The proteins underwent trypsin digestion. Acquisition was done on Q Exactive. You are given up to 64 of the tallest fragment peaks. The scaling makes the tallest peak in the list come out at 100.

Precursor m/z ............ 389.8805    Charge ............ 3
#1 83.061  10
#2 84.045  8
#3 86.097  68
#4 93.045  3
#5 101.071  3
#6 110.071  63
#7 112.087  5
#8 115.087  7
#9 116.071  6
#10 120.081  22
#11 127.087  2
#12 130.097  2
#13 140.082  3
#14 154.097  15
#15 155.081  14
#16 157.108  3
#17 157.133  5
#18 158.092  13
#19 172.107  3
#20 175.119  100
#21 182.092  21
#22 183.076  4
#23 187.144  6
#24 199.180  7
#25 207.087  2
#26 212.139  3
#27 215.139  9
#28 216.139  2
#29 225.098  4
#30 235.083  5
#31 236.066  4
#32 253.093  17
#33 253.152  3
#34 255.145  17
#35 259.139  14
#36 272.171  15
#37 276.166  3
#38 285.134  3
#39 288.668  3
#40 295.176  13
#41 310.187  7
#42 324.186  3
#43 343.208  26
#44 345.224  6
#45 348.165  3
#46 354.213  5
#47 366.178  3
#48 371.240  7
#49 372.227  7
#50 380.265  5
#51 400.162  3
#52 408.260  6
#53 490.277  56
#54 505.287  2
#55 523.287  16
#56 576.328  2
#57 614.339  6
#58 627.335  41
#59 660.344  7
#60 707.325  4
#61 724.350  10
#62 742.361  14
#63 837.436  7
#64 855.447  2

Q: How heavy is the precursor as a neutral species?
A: 1166.620 Da, i.e. (m/z − 1.00728) × 3.

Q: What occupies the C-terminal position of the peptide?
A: Arginine (R).

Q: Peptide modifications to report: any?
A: No, none.

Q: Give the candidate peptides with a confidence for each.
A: QALIDHFAPR - almost certain, 99%

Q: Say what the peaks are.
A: y1 at 175.119, y2 at 272.171, y3 at 343.208, y3++ at 172.107, y4 at 490.277, y5 at 627.335, y6 at 742.361, y7 at 855.447, y1-H2O at 157.108, y1-NH3 at 158.092, y2-NH3 at 255.145, y6-H2O at 724.350, y7-H2O at 837.436, b2-H2O at 182.092, b2-NH3 at 183.076, b3-H2O at 295.176, b4-H2O at 408.260, b5-H2O at 523.287, b6-H2O at 660.344, a1 at 101.071, int DH-CO at 225.098, int DH at 253.093, int HF at 285.134, int IDH at 366.178, int DHF at 400.162, Imm-Q-NH3 at 84.045, Imm-L/I at 86.097, Imm-H at 110.071, Imm-R-NH3 at 112.087, Imm-F at 120.081

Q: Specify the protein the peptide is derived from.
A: Histidine--tRNA ligase (hisS, A0A0B6AK36), residues 178 to 187.